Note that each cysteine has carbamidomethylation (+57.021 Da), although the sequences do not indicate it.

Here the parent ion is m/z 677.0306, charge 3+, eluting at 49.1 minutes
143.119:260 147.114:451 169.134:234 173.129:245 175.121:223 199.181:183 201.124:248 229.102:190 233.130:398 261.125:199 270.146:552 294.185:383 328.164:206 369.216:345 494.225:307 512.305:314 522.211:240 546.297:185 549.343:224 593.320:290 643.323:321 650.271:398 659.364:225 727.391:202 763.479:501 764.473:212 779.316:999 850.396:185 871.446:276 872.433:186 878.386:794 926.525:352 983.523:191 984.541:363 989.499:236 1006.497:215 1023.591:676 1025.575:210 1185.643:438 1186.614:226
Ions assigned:
147.114	y_1+
233.130	PY-CO internal
261.125	PY internal
294.185	y_2+
512.305	y_9++
522.211	b_4+
546.297	PYTLA internal
549.343	y_5+
650.271	b_5+
763.479	y_7+
779.316	b_6+
850.396	a_7+
878.386	b_7+
926.525	y_8+
1006.497	b_8+
1023.591	y_9+
Possible identities:
* CLQ(-nh3)HQEVKPYTLALAFK	0.60
* CLQHQ(-nh3)EVKPYTLALAFK	0.15
Measured neutral mass: 2028.070 Da

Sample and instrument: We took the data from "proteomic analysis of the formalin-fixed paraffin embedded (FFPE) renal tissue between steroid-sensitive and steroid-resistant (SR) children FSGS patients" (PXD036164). The biological material was derived from Homo sapiens. Experimental condition: material: kidney biopsy, formalin-fixed paraffin-embedded; clinical group: focal segmental glomerulosclerosis (children). Protease for the digest: trypsin. Instrument and fragmentation method: Q Exactive HF, HCD.